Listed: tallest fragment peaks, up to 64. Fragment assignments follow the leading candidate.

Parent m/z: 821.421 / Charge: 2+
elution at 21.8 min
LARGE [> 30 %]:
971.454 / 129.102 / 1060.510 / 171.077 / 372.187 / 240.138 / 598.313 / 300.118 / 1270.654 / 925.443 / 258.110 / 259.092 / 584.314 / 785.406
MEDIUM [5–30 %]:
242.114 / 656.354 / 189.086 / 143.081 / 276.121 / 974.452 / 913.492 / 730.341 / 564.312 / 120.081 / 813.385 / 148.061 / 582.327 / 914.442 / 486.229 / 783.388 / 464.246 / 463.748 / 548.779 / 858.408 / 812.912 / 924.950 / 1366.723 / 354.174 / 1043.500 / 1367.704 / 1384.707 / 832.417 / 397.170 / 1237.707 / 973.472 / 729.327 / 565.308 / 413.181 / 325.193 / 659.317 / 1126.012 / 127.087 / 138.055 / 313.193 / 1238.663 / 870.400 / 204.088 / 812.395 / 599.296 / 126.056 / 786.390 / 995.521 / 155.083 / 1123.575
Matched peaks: y1 +E 148.06 | y2 +Q 276.12 | y9 1060.51 | y11 +PL 1270.65 | y12 +N 1384.71 | b3 +EKN 372.19 | b5 +PL 582.33 | b12 1366.72 | y2-H2O 258.11 | y2-NH3 259.09 | y7-H2O 858.41 | y9-NH3 1043.50 | b2-H2O 240.14 | b3-H2O 354.17 | b5-H2O 564.31 | b5-NH3 565.31 | precursor-NH3^2 812.91
Proposed peptide: EKNPLPSKETIEQE
Reliability: probable
Modifications: none
Calculated monoisotopic mass: 1640.8257 Da
Share of listed intensity explained: 32%
Bond coverage: 5 of 13
Source protein: Thymosin beta-4 (TMSB4X, P62328)
Location: 25-38
Taxon: Homo sapiens
Order not shown by the fragments: E1-K2, P4-L5, P6-E12

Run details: The sample material stems from Homo sapiens. Experimental condition: material: blood serum; clinical group: healthy; extract: endogenous peptides (below 10 kDa ultrafiltrate, C18 desalted). These peptides were analyzed without prior protease digestion. Which instrument? Q Exactive HF.